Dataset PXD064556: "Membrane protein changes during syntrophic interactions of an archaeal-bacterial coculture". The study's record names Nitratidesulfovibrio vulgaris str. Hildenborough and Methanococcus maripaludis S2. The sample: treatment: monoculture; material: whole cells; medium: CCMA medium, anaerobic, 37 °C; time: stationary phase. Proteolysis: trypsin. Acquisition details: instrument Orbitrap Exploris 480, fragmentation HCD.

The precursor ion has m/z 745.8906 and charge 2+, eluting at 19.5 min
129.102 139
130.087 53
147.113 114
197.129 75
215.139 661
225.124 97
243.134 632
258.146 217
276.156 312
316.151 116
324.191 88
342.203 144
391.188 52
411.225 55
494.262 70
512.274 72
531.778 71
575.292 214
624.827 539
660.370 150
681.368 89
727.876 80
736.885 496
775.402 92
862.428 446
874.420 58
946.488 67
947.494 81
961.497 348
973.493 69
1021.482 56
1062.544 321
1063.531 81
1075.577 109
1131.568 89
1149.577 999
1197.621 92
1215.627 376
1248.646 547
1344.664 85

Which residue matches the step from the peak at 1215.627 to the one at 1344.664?
Measured gap 129.037 versus residue mass 129.043: a match to glutamate (E).

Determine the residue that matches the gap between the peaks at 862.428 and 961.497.
The gap amounts to 99.069; the matching residue is valine (V) at residue mass 99.068.

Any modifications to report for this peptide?
No modifications to list.

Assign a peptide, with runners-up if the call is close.
EIVSTVSDRLDEK, almost certain, 99%

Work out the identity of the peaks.
129.102,y1-H2O
130.087,y1-NH3
147.113,y1
215.139,a2
225.124,b2-H2O
243.134,b2
258.146,y2-H2O
276.156,y2
324.191,b3-H2O
342.203,b3
411.225,b4-H2O
494.262,b9++
512.274,b5-H2O
531.778,y9++
575.292,y10++
624.827,y11++
660.370,y5
681.368,y12++
736.885,p-H2O++
775.402,y6
862.428,y7
961.497,y8
1062.544,y9
1131.568,y10-H2O
1149.577,y10
1197.621,b11-H2O
1215.627,b11
1248.646,y11
1344.664,b12

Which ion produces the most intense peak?
The peak at m/z 1149.577 belongs to y10, i.e. the last 10 residues (STVSDRLDEK), charge 1+.

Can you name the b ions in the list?
b2, b3, b9, b11 and b12.